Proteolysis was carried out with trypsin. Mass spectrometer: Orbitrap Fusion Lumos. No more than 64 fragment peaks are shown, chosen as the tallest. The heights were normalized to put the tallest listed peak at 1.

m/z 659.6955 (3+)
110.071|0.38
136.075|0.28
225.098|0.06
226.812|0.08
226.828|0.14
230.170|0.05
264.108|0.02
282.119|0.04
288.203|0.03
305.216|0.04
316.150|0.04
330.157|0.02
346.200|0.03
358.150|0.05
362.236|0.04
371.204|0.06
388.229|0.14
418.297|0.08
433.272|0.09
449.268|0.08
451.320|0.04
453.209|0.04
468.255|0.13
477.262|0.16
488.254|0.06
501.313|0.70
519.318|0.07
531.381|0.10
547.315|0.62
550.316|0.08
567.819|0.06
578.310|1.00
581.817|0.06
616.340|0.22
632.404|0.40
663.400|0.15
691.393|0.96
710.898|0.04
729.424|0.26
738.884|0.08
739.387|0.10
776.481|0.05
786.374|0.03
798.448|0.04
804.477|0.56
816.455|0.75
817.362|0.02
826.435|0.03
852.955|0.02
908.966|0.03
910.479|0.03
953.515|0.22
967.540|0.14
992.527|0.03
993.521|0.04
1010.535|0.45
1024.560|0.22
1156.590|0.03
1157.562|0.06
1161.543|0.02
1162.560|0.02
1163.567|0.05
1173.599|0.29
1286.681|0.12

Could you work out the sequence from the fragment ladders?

The precursor at m/z 659.6955, charge 3+, has a neutral mass of 1976.065 Da.

y series (read from the C-terminus; start 19.018, water plus a proton):
y(n) 388.229: +369.211 = a gap that this step does not resolve
y(n) 501.313: +113.084 = L/I
y(n) 616.340: +115.027 = D
y(n) 729.424: +113.084 = L/I
y(n) 816.455: +87.031 = S
y(n) 953.515: +137.060 = H
y(n) 1010.535: +57.020 = G
y(n) 1173.599: +163.064 = Y
y(n) 1286.681: +113.082 = L/I
Step from the final y ion to the whole peptide (MH+): 690.39 = a gap that this step does not resolve

b ions read from the N-terminal end; the starting point is a proton (1.007):
b1 362.236: +361.229 = G with the terminal +304.21
b2 449.268: +87.032 = S
b3 578.310: +129.042 = E
b4 691.393: +113.083 = L/I
b5 804.477: +113.084 = L/I
b6 967.540: +163.063 = Y
b7 1024.560: +57.020 = G

From these steps alone: [+304.2071]-GSELLYGHSLDL<369.211>. I and L are not distinguished.

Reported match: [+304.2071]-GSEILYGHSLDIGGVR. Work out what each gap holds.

The gap of 369.211 is GGVR, calculated 369.212.
Its calculated mass is 1976.065 Da, and the precursor gives 1976.065.

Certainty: 0.99
Ions assigned: 110.071: H immonium, 136.075: Y immonium, 225.098: internal HS, 264.108: internal GHS-H2O, 282.119: internal GHS, 305.216: whole tag, 316.150: internal SLD, 358.150: internal YGH, 362.236: b(1), 371.204: y(4)-NH3, 388.229: y(4), 449.268: b(2), 453.209: internal HSLD, 468.255: y(9)-H2O++, 477.262: y(9)++, 501.313: y(5), 550.316: a(3), 578.310: b(3), 616.340: y(6), 663.400: a(4), 691.393: b(4), 729.424: y(7), 738.884: b(11)++, 739.387: b(11)++ iso1, 776.481: a(5), 798.448: y(8)-H2O, 804.477: b(5), 816.455: y(8), 953.515: y(9), 967.540: b(6), 992.527: y(10)-H2O, 1010.535: y(10), 1024.560: b(7), 1173.599: y(11), 1286.681: y(12)